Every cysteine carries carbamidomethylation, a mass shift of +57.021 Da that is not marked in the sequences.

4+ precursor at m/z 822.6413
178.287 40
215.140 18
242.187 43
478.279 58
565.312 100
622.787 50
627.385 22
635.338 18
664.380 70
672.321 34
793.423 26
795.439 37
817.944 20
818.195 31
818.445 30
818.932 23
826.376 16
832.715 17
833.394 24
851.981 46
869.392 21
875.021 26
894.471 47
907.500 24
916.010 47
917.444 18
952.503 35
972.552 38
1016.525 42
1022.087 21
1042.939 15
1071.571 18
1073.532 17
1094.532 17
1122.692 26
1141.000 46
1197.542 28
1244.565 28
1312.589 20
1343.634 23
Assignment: GDGEQVAGGETVANW[Dioxidation]DPHTMPVITEVSGFVR (confidence 25%); or GDGEQVAGGETVANWDPHTM[Dioxidation]PVITEVSGFVR (confidence 5%)
The site of the modification is ambiguous.
Matched peaks (best match):
* 478.28 = y4
* 565.31 = y5
* 664.38 = y6
* 793.42 = y7
* 894.47 = y8
* 1042.94 = b20 2+
* 1094.53 = y19 2+
* 1141.00 = b22 2+
* 1197.54 = b23 2+
* 1312.59 = b25 2+

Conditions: Sampled organism(s): Escherichia coli. Sample details: fraction: peptide SEC fraction 6. Cleavage enzyme: trypsin. Instrument and fragmentation method: Orbitrap Fusion Lumos, HCD.